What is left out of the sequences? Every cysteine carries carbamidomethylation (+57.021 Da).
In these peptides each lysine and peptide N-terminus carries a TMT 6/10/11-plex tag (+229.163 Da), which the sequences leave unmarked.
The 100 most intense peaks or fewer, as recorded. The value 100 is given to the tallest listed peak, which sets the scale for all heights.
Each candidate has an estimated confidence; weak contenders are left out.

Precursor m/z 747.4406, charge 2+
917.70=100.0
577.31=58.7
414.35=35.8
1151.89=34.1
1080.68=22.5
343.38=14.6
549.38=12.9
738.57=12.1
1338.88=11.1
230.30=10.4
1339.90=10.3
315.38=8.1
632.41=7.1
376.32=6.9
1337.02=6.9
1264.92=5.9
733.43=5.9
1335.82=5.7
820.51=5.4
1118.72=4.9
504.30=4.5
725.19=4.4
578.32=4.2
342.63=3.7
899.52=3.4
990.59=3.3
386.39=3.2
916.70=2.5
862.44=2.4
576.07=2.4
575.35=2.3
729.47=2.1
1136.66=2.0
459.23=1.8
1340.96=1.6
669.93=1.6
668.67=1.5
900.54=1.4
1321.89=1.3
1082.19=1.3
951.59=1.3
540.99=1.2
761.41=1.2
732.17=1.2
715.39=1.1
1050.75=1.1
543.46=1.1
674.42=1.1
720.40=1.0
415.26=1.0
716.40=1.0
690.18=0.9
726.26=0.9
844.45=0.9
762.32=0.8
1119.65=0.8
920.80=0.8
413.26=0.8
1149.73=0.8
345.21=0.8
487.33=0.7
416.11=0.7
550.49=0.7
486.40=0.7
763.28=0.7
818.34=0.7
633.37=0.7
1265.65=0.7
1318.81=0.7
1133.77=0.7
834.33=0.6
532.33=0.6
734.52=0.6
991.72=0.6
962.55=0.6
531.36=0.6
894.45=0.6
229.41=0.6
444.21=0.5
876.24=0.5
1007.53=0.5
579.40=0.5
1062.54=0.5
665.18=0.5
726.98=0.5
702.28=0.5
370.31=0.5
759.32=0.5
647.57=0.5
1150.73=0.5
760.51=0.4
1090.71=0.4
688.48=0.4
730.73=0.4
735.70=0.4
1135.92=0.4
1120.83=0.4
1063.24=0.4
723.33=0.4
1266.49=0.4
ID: IAYPSTGAQK
How sure: firm, 99%
Calculated monoisotopic mass: 1492.8655 Da; Explained intensity: 74%; Bonds covered: 8 of 9; Source protein: 40S ribosomal protein S6 (PAPYR_10162, A0ABQ8UC79); Position in protein: 5-14; Protein's organism: Paratrimastix pyriformis; Neutral mass: 1492.867 Da; Order not shown by the fragments: S5-T6
Peak identities:
ion	m/z
y1	376.32
y2	504.30
y3	575.35
y4	632.41
y6	820.51
y7	917.70
y8	1080.68
y9	1151.89
b1	343.38
b2	414.35
b3	577.31
b6	862.44
b8	990.59
b9	1118.72
y7-H2O	899.52
a1	315.38
a2	386.39
a3	549.38
precursor-H2O²⁺	738.57
b2+i	415.26
b3+i	578.32
y4+i	633.37
y7-H2O+i	900.54
b8+i	991.72
b9+i	1119.65

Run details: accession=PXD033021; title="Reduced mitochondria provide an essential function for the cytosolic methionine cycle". Taxonomy: Paratrimastix pyriformis. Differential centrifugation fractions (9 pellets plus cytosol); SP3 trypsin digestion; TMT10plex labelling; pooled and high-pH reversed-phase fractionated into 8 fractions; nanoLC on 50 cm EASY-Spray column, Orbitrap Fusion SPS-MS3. The sample: material: cells; tmt channels: differential centrifugation subcellular fractions (LOPIT). Peptides were generated by digestion with trypsin. Data were collected with CID fragmentation on Orbitrap Fusion. Fragment m/z values are accurate only to about 0.5.